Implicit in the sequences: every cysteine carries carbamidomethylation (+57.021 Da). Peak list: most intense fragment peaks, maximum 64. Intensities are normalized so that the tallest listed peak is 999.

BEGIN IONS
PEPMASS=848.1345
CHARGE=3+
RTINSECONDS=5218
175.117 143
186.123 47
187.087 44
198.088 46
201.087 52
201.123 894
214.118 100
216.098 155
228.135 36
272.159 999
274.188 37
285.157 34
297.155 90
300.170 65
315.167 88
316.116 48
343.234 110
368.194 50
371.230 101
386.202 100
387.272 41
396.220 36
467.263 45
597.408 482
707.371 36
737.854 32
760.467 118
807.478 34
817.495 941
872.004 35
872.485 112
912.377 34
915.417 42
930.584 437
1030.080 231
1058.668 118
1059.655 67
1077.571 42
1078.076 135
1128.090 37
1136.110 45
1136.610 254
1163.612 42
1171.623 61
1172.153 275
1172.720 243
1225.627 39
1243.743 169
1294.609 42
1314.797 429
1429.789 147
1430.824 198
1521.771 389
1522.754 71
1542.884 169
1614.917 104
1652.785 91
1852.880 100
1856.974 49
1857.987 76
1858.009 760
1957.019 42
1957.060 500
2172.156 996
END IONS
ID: SIAVNTVDEALDAANKIGYPIIVR
Certainty: 0.99
Molecular formula: C113H188N30O36; Monoisotopic mass: 2541.3803 Da; Share of listed intensity explained: 78%; Bond coverage: 20 of 23; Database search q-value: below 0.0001; Protein: Carbamoyl phosphate synthase arginine-specific large chain, mitochondrial (SMACR_04331, A0A8S9A1H8); Residues: 193-216; Taxon: Sordaria macrospora; Neutral mass: 2541.382 Da
Assigned peaks: 175.12 is y1, 274.19 is y2, 387.27 is y3, 597.41 is y5, 760.47 is y6, 817.50 is y7, 930.58 is y8, 1058.67 is y9, 1172.72 is y10, 1243.74 is y11, 1314.80 is y12, 1429.79 is y13, 1542.88 is y14, 807.48 is y15²⁺, 872.00 is y16²⁺, 1858.01 is y17, 1957.06 is y18, 2172.16 is y20, 1136.11 is y21²⁺, 1171.62 is y22²⁺, 201.12 is b2, 272.16 is b3, 371.23 is b4, 1077.57 is y20-H2O²⁺, 1078.08 is y20-NH3²⁺, 467.26 is b5-H2O, 343.23 is a4, 186.12 is int(VN-CO), 198.09 is int(NT-H2O), 201.09 is int(EA), 214.12 is int(VN), 216.10 is int(NT), 285.16 is int(AVN), 297.16 is int(VNT-H2O), 315.17 is int(VNT), 316.12 is int(DEA), 386.20 is int(AVNT)

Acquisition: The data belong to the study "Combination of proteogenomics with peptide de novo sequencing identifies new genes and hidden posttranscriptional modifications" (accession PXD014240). The origin of the sample is Sordaria macrospora. Sample conditions: strain: R19027 (wild type); genotype: wild type; genome: PRJNA391581; material: mycelium; time: 7 days; medium: BMM liquid medium; method: trypsin digestion, pH 8. Peptides were produced with trypsin as the protease.